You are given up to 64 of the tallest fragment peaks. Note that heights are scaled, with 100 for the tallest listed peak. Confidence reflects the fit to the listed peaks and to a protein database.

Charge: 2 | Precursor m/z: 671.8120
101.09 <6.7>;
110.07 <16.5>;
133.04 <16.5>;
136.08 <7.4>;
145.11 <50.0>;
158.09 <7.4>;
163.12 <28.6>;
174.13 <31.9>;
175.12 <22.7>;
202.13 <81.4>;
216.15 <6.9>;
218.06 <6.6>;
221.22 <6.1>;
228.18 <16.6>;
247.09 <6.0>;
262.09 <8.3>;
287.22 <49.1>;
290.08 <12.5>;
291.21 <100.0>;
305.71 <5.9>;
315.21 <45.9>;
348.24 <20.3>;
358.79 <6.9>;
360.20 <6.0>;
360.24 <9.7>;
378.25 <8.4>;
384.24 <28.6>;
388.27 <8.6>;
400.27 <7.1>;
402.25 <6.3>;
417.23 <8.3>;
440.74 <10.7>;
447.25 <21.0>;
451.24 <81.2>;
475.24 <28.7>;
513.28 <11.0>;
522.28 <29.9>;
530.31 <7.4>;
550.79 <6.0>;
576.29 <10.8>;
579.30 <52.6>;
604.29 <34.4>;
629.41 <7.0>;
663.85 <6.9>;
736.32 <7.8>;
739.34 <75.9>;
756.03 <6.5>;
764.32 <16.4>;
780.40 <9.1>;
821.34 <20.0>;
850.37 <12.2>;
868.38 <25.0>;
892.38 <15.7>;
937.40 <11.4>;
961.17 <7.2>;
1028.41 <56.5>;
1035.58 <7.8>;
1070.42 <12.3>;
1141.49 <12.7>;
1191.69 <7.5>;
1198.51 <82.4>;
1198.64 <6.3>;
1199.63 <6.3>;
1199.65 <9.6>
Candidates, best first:
1. [iTRAQ4plex]-GIC[Carbamidomethyl]EC[Carbamidomethyl]GAC[Carbamidomethyl]K[iTRAQ4plex] [99%]
Modifications: an iTRAQ 4-plex tag on the N-terminus, carbamidomethylation on C3, carbamidomethylation on C5, carbamidomethylation on C8 and an iTRAQ 4-plex tag on K9
Calculated mass: 1341.6083 Da
Explained intensity: 66%
Bond coverage: 8 of 8
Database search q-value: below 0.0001
Protein match: Integrin beta-1 (Itgb1, P09055)
Position in protein: 611-619
Taxon: Mus musculus
Neutral mass: 1341.609 Da
What each peak is:
| m/z | ion |
|---|---|
| 291.21 | y1 |
| 202.13 | b1 |
| 451.24 | y2 |
| 739.34 | y5 |
| 1028.41 | y7 |
| 579.30 | y4 |
| 145.11 | tag ion |
| 287.22 | a2 |
| 315.21 | b2 |
| 604.29 | b4 |
| 174.13 | a1 |
| 522.28 | y3 |
| 475.24 | b3 |
| 868.38 | y6 |
| 447.25 | a3 |
| 821.34 | b6 |
| 133.04 | C(cam) immonium |
| 764.32 | b5 |
| 892.38 | b7 |
| 1141.49 | y8 |
| 290.08 | internal C[Carbamidomethyl]E |
| 850.37 | y6-H2O |
| 576.29 | a4 |
| 262.09 | internal C[Carbamidomethyl]E-CO |
| 736.32 | a5 |
| 218.06 | internal C[Carbamidomethyl]G |

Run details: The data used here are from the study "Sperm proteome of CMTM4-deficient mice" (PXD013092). The sample material stems from Mus musculus. Conditions of this sample: material: sperm; itraq mix: Cmtm4 knockout and wild type. Cleavage enzyme: trypsin. The peptides were measured on Q Exactive.